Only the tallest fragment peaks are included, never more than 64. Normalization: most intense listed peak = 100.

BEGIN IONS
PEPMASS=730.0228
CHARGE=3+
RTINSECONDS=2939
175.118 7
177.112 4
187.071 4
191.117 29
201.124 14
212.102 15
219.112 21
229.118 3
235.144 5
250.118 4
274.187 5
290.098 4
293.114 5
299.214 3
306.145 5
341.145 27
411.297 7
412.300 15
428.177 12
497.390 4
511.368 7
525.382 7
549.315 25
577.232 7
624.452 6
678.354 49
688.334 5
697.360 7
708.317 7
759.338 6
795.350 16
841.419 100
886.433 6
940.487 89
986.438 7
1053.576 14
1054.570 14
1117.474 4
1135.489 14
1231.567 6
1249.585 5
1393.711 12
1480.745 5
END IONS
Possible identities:
- AFSSDSLSPNEIVYEQFVR, confident, 99%
PTMs: none
Error: -0.8 ppm
Explained intensity: 82%
Bond coverage: 11 of 18
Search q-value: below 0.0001
Protein: dihydropyrimidinase (NEZAVI_LOCUS15669, A0A9P0MZF7)
Residues: 576-594
Protein's organism: Nezara viridula
Precursor neutral mass: 2187.047 Da
Peak identities: y1 (175.118) | a2 (191.117) | int. SL (201.124) | int. PN (212.102) | b2 (219.112) | y2 (274.187) | int. SSD (290.098) | int. YE (293.114) | b3 (306.145) | int. PNE (341.145) | int. SPNE (428.177) | y4 (549.315) | y5 (678.354) | y11++ (697.360) | b7 (708.317) | b8 (795.350) | y6 (841.419) | y7 (940.487) | y8 (1053.576) | y8 isotope (1054.570) | b11-H2O (1117.474) | b11 (1135.489) | y11 (1393.711) | y12 (1480.745)

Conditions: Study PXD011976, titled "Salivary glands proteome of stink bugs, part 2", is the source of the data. Sample: Nezara viridula. Salivary glands from four mature females dissected, crushed and sonicated in extraction buffer; reduced, alkylated, cleaned up with a 2D Clean-Up Kit, digested in solution with trypsin; LC-MS/MS on Q Exactive Plus, positive ion mode. Sample details: material: salivary glands; sex and stage: mature female; extract: soluble protein extract, trypsin digest. Digestion enzyme: trypsin. For these measurements the instrument was Q Exactive Plus.